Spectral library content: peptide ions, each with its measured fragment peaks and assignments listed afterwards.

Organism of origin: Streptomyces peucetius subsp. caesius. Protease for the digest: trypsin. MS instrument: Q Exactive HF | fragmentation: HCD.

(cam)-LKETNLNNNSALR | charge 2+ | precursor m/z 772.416
1373.703	7% (y12)
1245.616	73% (y11)
1228.591	12% (y11-NH3)
1132.545	9%
1116.575	42% (y10)
1031.516	14%
1015.521	15% (y9)
901.482	15% (y8)
789.398	12%
788.404	20% (y7)
763.898	10% (precursor-NH3++)
744.400	11%
687.359	17% (y12++)
678.843	8% (y12-NH3++)
674.354	9% (y6)
673.357	8%
665.832	25%
602.325	8%
531.289	10%
515.258	24%
460.254	9%
446.273	17% (y4)
429.290	12%
428.253	12% (b3)
329.192	14%
299.208	27% (b2)
288.204	10% (y2)
286.140	10%
282.146	7%
254.186	21%
252.109	7%
240.135	8%
225.717	8%
199.108	13%
187.108	12%
175.119	25% (y1)
171.113	11% (b1)
143.118	100% (a1)
141.102	23%
129.103	50%
Conf.: very likely